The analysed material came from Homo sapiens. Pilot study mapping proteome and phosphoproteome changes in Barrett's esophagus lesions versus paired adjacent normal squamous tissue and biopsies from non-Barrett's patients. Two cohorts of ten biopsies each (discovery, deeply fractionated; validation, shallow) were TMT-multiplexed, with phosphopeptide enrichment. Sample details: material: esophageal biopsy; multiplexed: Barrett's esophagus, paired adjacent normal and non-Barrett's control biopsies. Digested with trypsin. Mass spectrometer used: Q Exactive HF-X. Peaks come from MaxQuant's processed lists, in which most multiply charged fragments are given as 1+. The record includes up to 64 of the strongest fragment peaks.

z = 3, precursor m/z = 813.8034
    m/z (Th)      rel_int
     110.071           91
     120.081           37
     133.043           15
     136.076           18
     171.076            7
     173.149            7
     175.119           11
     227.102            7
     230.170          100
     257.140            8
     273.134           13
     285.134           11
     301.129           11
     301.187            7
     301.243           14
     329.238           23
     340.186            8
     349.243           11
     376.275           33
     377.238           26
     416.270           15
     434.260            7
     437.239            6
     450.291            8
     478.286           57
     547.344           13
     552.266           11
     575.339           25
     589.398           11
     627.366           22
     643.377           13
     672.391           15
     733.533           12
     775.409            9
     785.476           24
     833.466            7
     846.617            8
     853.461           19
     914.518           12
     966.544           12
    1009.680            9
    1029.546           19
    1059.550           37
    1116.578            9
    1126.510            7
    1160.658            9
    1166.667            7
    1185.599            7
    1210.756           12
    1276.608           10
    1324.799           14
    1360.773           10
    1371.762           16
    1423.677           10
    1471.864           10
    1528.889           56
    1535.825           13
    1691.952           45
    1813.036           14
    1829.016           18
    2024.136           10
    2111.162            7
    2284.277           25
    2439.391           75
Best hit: [+229.1629]-VSPNPELLSLLQNSEGK[+229.1629]R
Confidence in the match: 0.99
Lower-ranked matches: none
Mods: a TMT 6/10/11-plex tag on the N-terminus and a TMT 6/10/11-plex tag on K17
Monoisotopic mass: 2438.3899 Da
Explained intensity: 30%
Stretches of unproven order: P3-N4, P5-E6, L11-E15, G16-K17
Fragment annotation:
mz,ion
175.12,y_1 +R
589.40,y_3 +GK[+229.1629]
1160.66,y_8
1360.77,y_10 +SL
1813.04,y_14
2024.14,y_16 +PN
2111.16,y_17 +S
329.24,b_1 +[+229.1629]-V
416.27,b_2 +S
627.37,b_4 +PN
853.46,b_6 +PE
966.54,b_7 +L
1166.67,b_9 +LS
301.24,a_1
2439.39,prec
230.17,cleaved tag